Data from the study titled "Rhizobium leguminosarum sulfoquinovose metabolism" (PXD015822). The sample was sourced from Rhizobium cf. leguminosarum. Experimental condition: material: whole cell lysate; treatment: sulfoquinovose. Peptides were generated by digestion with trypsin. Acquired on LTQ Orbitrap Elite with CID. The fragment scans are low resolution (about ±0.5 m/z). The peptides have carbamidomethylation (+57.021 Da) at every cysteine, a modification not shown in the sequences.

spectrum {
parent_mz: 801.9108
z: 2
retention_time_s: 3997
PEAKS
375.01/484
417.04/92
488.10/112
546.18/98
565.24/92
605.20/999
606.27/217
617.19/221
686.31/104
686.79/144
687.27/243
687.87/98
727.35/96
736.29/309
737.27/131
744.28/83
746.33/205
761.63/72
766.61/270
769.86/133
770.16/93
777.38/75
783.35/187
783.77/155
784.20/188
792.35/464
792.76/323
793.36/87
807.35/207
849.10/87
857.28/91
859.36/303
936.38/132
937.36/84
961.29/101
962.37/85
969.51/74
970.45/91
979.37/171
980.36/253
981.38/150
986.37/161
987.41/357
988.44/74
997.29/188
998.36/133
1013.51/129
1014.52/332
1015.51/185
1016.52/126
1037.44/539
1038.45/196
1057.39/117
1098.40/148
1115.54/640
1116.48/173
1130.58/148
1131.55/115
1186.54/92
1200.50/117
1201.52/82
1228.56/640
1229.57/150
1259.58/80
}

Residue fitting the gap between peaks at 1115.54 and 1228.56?
The peaks are 113.02 apart, matching leucine or isoleucine (L/I) with residue mass 113.08.

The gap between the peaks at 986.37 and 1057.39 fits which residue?
The separation is 71.02, consistent with alanine (A) at residue mass 71.04.

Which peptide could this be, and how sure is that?
M[Oxidation]NIIQQLEAEQAAK
Chance of being right: 0.99

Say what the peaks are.
b3 375.01 | y4 417.04 | b4 488.10 | y5 546.18 | y6 617.19 | b6-17 727.35 | b6 744.28 | y7 746.33 | precursor-18(2+) 792.76 | b7 857.28 | y8 859.36 | b8 986.37 | y9 987.41 | y9+i 988.44 | b9 1057.39 | y10 1115.54 | y10+i 1116.48 | b10 1186.54 | y11 1228.56 | y11+i 1229.57